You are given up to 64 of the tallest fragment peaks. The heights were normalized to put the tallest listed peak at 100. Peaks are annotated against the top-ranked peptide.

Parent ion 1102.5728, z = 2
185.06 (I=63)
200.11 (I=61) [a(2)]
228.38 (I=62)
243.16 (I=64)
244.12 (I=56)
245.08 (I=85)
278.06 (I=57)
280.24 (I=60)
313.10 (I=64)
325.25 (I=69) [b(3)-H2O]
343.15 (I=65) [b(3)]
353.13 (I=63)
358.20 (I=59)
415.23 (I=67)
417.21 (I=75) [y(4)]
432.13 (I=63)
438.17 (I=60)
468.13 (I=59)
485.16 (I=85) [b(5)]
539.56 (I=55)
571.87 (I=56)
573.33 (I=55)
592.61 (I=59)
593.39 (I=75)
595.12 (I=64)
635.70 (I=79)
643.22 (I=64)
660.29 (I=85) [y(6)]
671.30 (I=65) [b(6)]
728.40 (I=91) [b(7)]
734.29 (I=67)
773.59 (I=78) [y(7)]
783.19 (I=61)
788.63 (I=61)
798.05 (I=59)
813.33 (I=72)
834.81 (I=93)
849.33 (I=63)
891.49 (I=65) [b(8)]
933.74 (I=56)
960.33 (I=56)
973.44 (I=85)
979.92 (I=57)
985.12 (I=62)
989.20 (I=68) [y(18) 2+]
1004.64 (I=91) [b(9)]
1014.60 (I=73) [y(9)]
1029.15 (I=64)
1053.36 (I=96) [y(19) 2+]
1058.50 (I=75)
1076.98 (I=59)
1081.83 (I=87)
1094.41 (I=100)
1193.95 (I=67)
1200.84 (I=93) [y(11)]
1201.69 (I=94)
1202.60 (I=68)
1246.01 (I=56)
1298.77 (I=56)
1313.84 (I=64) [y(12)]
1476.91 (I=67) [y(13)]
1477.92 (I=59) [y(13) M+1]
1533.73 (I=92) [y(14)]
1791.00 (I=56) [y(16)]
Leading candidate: VKDAAWGYIADQILNENGVK [0.99]
Chemical formula: C99H154N26O31
Monoisotopic mass: 2203.1273 Da
Precursor mass error: +1.7 ppm
Intensity explained: 34%
Bonds covered: 13 of 19
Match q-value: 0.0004
Organism: Ruminiclostridium cellulolyticum
Residues the ladder does not order: A10-D11, Q12-I13, N15-E16, N17-K20

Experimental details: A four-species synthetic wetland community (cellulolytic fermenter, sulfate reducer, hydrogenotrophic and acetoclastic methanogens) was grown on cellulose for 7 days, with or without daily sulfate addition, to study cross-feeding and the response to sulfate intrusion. Sample details: organism: Ruminiclostridium cellulolyticum + Desulfovibrio vulgaris + Methanospirillum hungatei + Methanosaeta concilii; strain: H10 + Hildenborough + JF-1 + GP6; material: cells (quad-culture cell pellet); medium: modified VM medium with 10 g/L cellulose. Enzymatic digestion was performed using trypsin. The instrument was LTQ Orbitrap Elite, and the fragmentation method was HCD. Fragment masses are of low resolution, good to about 0.5 m/z.